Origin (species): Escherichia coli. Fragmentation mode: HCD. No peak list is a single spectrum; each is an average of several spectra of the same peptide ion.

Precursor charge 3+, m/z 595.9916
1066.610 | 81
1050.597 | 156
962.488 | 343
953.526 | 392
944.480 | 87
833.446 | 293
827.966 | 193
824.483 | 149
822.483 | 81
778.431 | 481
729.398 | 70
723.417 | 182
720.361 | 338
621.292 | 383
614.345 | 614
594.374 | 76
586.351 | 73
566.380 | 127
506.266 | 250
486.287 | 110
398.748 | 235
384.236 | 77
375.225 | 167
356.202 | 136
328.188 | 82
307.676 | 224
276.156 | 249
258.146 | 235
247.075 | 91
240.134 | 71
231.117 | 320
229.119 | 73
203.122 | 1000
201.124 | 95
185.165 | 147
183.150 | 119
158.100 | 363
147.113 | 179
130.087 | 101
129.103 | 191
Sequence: MVVRQPLELVDMVEK
Confidence in the match: confident
Molecular formula: C78H136N20O23S2
Monoisotopic mass: 1784.9529 Da
Share of listed intensity explained: 81%
From protein: Small ribosomal subunit protein uS9 (rpsI, P0A7X3)
Position in protein: 46-60
Ions assigned: 129.103 -> y1-H2O; 130.087 -> y1-NH3; 147.113 -> y1; 201.124 -> int. VE-CO; 203.122 -> a2; 229.119 -> int. VE; 231.117 -> b2; 247.075 -> int. DM; 258.146 -> y2-H2O; 276.156 -> y2; 307.676 -> b5++; 328.188 -> int. LVD; 356.202 -> b6++; 375.225 -> y3; 384.236 -> int. VRQ; 486.287 -> b4; 506.266 -> y4; 586.351 -> a5; 614.345 -> b5; 621.292 -> y5; 720.361 -> y6; 778.431 -> y13++; 824.483 -> b7; 827.966 -> y14++; 833.446 -> y7; 944.480 -> y8-H2O; 953.526 -> b8; 962.488 -> y8; 1066.610 -> b9